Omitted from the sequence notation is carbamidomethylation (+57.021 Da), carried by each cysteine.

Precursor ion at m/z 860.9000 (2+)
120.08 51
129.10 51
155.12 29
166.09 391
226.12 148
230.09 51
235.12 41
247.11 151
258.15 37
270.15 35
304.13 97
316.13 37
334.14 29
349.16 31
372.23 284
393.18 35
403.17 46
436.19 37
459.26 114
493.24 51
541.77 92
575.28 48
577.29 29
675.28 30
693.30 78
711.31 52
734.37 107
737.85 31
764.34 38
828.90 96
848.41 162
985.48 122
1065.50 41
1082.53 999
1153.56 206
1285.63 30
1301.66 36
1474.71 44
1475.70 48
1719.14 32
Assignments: y3 +PQK at 372.23, y4 +S at 459.26, y7 +SST at 734.37, y8 +N at 848.41, y9 +H at 985.48, y9++ at 493.24, y10 +P at 1082.53, y10++ at 541.77, y11 +A at 1153.56, y11++ at 577.29, y14 +SSF at 1474.71, y14++ at 737.85, b2 +VM(ox) at 247.11, b3 +S at 334.14, b13++ at 675.28, y1-H2O at 129.10, y2-NH3 at 258.15, y10-NH3 at 1065.50, b3-CH4SO at 270.15, b3-H2O at 316.13, b4-H2O at 403.17, b6-CH4SO at 575.28, precursor-CH4SO++ at 828.90, internal PQ at 226.12, internal PH at 235.12, internal PHN at 349.16, internal SSFA at 393.18, internal PHNS at 436.19, F immonium at 120.08
Best match: VM(ox)SSFAPHNSSTSPQK
Assignment confidence: fairly high, 90%
Chemical formula: C72H113N21O26S
Explained intensity: 78%
Protein: Transcription factor SOX-5 (SOX5, P35711)
Protein's organism: Homo sapiens

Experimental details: Source species: Homo sapiens. The proteins were cleaved with trypsin. Peptide fragmentation: HCD.